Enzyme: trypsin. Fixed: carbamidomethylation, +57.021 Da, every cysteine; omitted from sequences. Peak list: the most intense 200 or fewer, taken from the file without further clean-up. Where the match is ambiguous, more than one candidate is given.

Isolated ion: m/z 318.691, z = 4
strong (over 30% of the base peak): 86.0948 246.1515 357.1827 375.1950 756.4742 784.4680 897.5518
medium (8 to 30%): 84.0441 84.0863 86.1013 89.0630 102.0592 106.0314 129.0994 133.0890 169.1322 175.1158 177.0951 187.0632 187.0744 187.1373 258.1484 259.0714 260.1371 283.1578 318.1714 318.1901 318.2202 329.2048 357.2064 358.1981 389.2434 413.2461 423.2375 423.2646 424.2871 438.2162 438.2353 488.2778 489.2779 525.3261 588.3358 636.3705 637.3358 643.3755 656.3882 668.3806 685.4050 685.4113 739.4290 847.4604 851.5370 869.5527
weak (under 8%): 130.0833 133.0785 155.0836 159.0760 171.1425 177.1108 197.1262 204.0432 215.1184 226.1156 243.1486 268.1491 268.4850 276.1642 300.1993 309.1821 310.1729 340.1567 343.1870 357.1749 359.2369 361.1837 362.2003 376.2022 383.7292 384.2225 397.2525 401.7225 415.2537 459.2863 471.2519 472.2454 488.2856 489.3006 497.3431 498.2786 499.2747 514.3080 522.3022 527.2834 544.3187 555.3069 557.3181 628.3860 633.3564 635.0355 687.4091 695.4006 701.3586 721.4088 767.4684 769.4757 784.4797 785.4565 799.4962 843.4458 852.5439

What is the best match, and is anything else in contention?
1. KMTKPVVIEAR [99%]

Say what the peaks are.
  175.12 y1
  246.15 y2
  375.20 y3
  488.29 y4
  260.14 b2
  361.18 b3
  685.41 b6
  784.48 b7
  897.55 b8
  357.18 y3-H2O
  471.25 y4-NH3
  472.25 b4-NH3
  668.38 b6-NH3
  383.73 b7-H2O^2+
  384.22 b7-NH3^2+
  756.47 a7
  869.55 a8
  636.37 precursor^2+
  424.29 internal-KPVV
  84.04 Imm-E-H2O
  86.09 Imm-L/I
  376.20 y3 M+1